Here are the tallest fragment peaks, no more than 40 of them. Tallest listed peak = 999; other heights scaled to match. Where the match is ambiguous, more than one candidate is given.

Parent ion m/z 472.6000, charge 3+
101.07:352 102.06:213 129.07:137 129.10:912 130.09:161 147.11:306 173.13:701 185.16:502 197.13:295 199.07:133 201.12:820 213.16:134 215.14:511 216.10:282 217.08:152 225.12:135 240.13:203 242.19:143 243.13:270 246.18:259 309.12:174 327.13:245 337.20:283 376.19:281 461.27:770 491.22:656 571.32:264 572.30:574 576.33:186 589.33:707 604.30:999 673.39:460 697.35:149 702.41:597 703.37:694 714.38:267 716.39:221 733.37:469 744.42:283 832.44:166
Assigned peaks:
- y_1, 147.11
- y_2, 246.18
- y_4, 461.27
- y_5, 589.33
- y_6, 702.41
- b_2, 242.19
- b_6, 714.38
- y_1-H2O, 129.10
- y_1-NH3, 130.09
- y_5-H2O, 571.32
- y_5-NH3, 572.30
- b_6-NH3, 697.35
- imm Q, 101.07
- imm E, 102.06
Possible identities:
  LKQQSELQSQVK (confidence 99%)
Elemental formula: C60H106N18O21 | Calculated monoisotopic mass: 1414.7780 Da | Precursor error: +0.1 ppm | Explained intensity: 38% | Observed mass: 1414.778 Da
Probably mixed in: ELVLDNSR, 2+, precursor 473.25. Ions: b_2 243.13, y_3 376.19, y_4 491.22, y_5 604.30, y_6 703.37

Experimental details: Organisms in this study: Macaca mulatta and Rattus norvegicus. Conditions of this sample: material: dorsolateral prefrontal cortex; time: 7 years of age; age group: young; extract: heat-stable fraction, total lysate (unenriched). Cleaved with trypsin. What were the spectra measured on? Q Exactive.